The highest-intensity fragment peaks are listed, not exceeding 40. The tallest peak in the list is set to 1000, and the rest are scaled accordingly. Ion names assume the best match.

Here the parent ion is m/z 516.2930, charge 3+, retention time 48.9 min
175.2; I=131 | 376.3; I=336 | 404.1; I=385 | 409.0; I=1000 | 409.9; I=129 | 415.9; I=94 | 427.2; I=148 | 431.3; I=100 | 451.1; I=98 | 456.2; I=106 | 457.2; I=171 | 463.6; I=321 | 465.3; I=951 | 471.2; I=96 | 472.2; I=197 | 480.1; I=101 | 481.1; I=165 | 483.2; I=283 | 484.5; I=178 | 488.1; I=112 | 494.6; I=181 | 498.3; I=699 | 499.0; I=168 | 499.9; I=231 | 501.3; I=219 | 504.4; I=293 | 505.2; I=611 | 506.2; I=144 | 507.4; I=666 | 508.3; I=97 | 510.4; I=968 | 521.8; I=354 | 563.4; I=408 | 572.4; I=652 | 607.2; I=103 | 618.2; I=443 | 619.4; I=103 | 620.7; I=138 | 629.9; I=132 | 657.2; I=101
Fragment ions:
mz,ion
175.2,y1+
404.1,y3+
505.2,y4+
618.2,y5+
457.2,b2+
409.0,b5++
465.3,b6++
521.8,b7++
572.4,b8++
629.9,b9++
488.1,y4-NH3+
510.4,prec-H2O+++
506.2,y4+ iso1
619.4,y5+ iso1
Proposed peptide: K(tmt)VTEELLTDNR (high, 90%)
Mods: a TMT 6/10/11-plex tag on K1 | Monoisotopic mass: 1545.8565 Da | Error: +0.4 ppm | Matched intensity: 52% | Organism: Homo sapiens | Observed mass: 1545.857 Da

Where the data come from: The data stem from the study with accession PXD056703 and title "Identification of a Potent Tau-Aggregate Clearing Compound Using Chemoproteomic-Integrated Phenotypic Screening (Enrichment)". The material is from Homo sapiens. Sample conditions: strain: SH-SY5Y; material: cell lysate; extract: streptavidin enrichment of probe-labelled proteins. The digestion used trypsin. These are CID spectra acquired on Orbitrap Fusion Lumos. The fragment scans are low resolution (about ±0.5 m/z).